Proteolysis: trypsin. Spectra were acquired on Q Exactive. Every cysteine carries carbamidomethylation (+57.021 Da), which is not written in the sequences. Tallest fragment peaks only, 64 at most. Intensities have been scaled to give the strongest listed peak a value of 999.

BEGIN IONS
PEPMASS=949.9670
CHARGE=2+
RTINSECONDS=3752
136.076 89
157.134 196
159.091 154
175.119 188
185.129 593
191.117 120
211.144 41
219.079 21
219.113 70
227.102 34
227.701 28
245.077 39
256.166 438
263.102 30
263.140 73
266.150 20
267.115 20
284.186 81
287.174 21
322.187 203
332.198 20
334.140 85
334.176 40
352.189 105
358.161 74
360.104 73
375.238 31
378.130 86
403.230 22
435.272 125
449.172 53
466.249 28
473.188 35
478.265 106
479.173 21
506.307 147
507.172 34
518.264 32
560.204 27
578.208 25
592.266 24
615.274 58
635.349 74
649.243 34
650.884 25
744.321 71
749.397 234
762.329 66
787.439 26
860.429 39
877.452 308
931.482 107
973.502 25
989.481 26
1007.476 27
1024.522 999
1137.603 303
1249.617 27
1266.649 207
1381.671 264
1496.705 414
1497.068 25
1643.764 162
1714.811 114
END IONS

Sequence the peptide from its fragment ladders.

A precursor at m/z 949.9670 with charge 2+ means a neutral mass of 1897.919 Da.

The y series goes from the C-terminus, and its starting value is water plus a proton (19.018):
y1 175.119: +156.101 = R
y2 322.187: +147.068 = F
y3 435.272: +113.085 = L/I
y4 506.307: +71.035 = A
y5 635.349: +129.042 = E
y6 749.397: +114.048 = N
y7 877.452: +128.055 = Q
y8 1024.522: +147.070 = F
y9 1137.603: +113.081 = L/I
y10 1266.649: +129.046 = E
y11 1381.671: +115.022 = D
y12 1496.705: +115.034 = D
y13 1643.764: +147.059 = F
y14 1714.811: +71.047 = A
From the last y ion to the whole peptide (MH+): 184.12 = a gap (could be A + L/I, in either order)

In the b series, reading runs from the N-terminus and begins at a proton (1.007):
b2 185.129: +184.122 = a gap (could be A + L/I, in either order)
b3 256.166: +71.037 = A
b4 403.230: +147.064 = F
b5 518.264: +115.034 = D
b7 762.329: +244.065 = a gap (could be D + E, in either order)

What the steps support is [gap 184.122]AFDDELFQNEALFR; they leave the rest open. L is written for L/I.

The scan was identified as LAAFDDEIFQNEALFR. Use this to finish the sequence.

The gap of 184.122 is LA, calculated 184.121.
Peptide mass: 1897.921 Da (calculated).

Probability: 99%
Assignments: 157.134 a2 | 175.119 y1 | 185.129 b2 | 191.117 internal-AF-CO | 219.113 internal-AF | 245.077 internal-DE | 256.166 b3 | 263.102 internal-FD | 322.187 y2 | 332.198 internal-ALF | 334.140 internal-AFD | 358.161 internal-DEI | 360.104 internal-DDE | 375.238 a4 | 378.130 internal-FDD | 403.230 b4 | 435.272 y3 | 473.188 internal-DDEI | 506.307 y4 | 507.172 internal-FDDE | 518.264 b5 | 615.274 b6-H2O | 635.349 y5 | 744.321 b7-H2O | 749.397 y6 | 762.329 b7 | 860.429 y7-NH3 | 877.452 y7 | 1024.522 y8 | 1137.603 y9 | 1249.617 y10-NH3 | 1266.649 y10 | 1381.671 y11 | 1496.705 y12 | 1643.764 y13 | 1714.811 y14